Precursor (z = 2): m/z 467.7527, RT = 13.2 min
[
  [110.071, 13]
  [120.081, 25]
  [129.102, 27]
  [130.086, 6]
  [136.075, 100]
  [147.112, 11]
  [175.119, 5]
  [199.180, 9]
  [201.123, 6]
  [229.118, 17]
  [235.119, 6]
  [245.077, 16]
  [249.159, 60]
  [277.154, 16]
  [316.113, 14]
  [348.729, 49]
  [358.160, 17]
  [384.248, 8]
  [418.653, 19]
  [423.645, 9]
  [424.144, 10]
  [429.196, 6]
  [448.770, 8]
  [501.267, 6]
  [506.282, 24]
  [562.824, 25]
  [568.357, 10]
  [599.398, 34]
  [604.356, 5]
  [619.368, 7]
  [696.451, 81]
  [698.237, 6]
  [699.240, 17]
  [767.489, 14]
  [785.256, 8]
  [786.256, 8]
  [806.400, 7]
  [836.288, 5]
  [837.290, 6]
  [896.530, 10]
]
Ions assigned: 147.11: y1 +K, 806.40: y7, 129.10: y1-H2O, 130.09: y1-NH3
Match: KSSADWIK
Match confidence: probable
Molecular formula: C42H67N11O13
Calculated monoisotopic mass: 933.4920 Da
Bonds covered: 2 of 7
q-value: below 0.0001
Protein: Glucan endo-1,3-beta-D-glucosidase (Amuc_0724, B2UQ26)
Position in protein: 82-89
Organism: Akkermansia muciniphila
Precursor neutral mass: 933.491 Da
Likely interfering peptide: YLIDEAPPAKRK/3 at m/z 467.60, with 277.15: b2, 599.40: y5, 696.45: y6, 767.49: y7, 896.53: y8

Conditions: Source organism: Akkermansia muciniphila ATCC BAA-835. Sample details: strain: MucT (ATCC BAA-835); material: cells; medium: basal medium; treatment: vehicle control; time: 21 h. Cleaved with trypsin. For these measurements the instrument was Orbitrap Exploris 480 and fragmentation was done by HCD.